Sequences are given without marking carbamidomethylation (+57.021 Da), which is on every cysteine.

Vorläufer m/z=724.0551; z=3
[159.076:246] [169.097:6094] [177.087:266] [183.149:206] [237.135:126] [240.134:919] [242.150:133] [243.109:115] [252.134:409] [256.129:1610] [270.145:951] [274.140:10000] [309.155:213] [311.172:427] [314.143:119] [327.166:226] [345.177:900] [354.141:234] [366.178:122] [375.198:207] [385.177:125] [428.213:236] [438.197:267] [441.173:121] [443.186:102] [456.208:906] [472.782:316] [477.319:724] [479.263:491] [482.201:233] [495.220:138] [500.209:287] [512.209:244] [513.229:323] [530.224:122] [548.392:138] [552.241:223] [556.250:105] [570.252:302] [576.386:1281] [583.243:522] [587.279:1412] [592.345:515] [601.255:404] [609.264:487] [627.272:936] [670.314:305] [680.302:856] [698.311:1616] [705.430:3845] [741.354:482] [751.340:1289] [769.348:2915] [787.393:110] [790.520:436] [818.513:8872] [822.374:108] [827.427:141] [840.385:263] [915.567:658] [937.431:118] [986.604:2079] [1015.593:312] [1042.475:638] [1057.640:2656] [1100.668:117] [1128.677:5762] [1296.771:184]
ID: ILLHVEIPAAAPATGEGGGAAPAS (very strong, 99%)
Mods: none; Molecular formula: C96H156N26O31; Monoisotopic mass: 2169.1430 Da; Share of listed intensity explained: 80%; Cleavages seen: 13 of 23; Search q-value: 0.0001; Protein match: Small ribosomal subunit protein uS4 (rps4p, A0A060HHK3); Location: 152-175; Measured neutral mass: 2169.143 Da
Ions assigned:
mz,ion
177.087,y2
274.140,y3
345.177,y4
587.279,y8
1042.475,y13
477.319,b4
576.386,b5
705.430,b6
818.513,b7
915.567,b8
986.604,b9
1057.640,b10
1128.677,b11
1296.771,b13
159.076,y2-H2O
256.129,y3-H2O
327.166,y4-H2O
698.311,y9-H2O
548.392,a5
790.520,a7
169.097,internal PA
237.135,internal HV
240.134,internal PAA
243.109,internal GGGA
252.134,internal PAT-H2O
270.145,internal PAT
311.172,internal PAAA
366.178,internal HVE
456.208,internal PATGE
479.263,internal LHVE
513.229,internal PATGEG

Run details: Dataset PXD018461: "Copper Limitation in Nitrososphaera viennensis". Organism(s): Nitrososphaera viennensis EN76. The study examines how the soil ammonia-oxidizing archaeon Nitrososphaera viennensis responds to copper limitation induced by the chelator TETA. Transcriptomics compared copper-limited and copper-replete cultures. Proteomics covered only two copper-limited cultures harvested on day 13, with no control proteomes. The sample: strain: EN76; material: cells; treatment: copper limitation (TETA chelator); time: 13 days; extract: TRIzol protein extract. Enzyme: trypsin. Which instrument? Q Exactive Plus. Fragment m/z values are singly charged equivalents where a charge could be assigned, and as recorded otherwise.